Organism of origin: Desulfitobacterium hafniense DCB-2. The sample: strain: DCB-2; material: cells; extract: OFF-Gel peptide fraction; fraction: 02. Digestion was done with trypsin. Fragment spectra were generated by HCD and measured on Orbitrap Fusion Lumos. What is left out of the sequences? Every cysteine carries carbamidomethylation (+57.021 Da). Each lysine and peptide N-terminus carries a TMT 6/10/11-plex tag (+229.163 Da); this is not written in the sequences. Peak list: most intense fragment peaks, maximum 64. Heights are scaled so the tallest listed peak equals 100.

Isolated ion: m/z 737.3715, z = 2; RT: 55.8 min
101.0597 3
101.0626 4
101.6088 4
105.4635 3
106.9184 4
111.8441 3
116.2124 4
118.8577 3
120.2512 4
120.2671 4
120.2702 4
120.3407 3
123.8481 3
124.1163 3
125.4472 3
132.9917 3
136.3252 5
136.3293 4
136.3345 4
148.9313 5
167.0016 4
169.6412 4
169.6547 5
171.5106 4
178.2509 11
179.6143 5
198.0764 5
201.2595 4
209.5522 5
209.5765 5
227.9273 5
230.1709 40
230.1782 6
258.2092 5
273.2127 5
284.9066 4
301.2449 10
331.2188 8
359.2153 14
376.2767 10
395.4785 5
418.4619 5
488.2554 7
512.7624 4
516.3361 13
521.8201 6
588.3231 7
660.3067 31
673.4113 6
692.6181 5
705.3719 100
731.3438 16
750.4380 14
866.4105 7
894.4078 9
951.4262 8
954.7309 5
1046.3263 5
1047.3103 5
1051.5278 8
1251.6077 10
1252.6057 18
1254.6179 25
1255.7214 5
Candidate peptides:
#1 EEGDAYGM(ox)K | secure, 99%
Mods: oxidation on M8
Chemical formula: C57[13C]8H102N12[15N]2O22S
Precursor error: +4.2 ppm
Explained intensity: 51%
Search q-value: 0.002
Protein match: Peptidoglycan-binding LysM (Dhaf_2242, B8FSR2)
Organism: Desulfitobacterium hafniense
Measured neutral mass: 1472.728 Da
Order not fixed by the main ion series: G3-D4
Fragment matches:
101.0597 3 none
101.0626 4 none
101.6088 4 none
105.4635 3 none
106.9184 4 none
111.8441 3 none
116.2124 4 none
118.8577 3 none
120.2512 4 none
120.2671 4 none
120.2702 4 none
120.3407 3 none
123.8481 3 none
124.1163 3 none
125.4472 3 none
132.9917 3 none
136.3252 5 none
136.3293 4 none
136.3345 4 none
148.9313 5 none
167.0016 4 none
169.6412 4 none
169.6547 5 none
171.5106 4 none
178.2509 11 none
179.6143 5 none
198.0764 5 none
201.2595 4 none
209.5522 5 none
209.5765 5 none
227.9273 5 none
230.1709 40 tag ion
230.1782 6 none
258.2092 5 none
273.2127 5 none
284.9066 4 none
301.2449 10 none
331.2188 8 a_1
359.2153 14 b_1
376.2767 10 y_1
395.4785 5 none
418.4619 5 none
488.2554 7 b_2
512.7624 4 none
516.3361 13 y_3-CH4SO
521.8201 6 none
588.3231 7 none
660.3067 31 b_4
673.4113 6 none
692.6181 5 none
705.3719 100 p-CH4SO++
731.3438 16 b_5
750.4380 14 y_5-CH4SO
866.4105 7 a_6
894.4078 9 b_6
951.4262 8 b_7
954.7309 5 none
1046.3263 5 none
1047.3103 5 none
1051.5278 8 y_8-CH4SO
1251.6077 10 none
1252.6057 18 none
1254.6179 25 none
1255.7214 5 none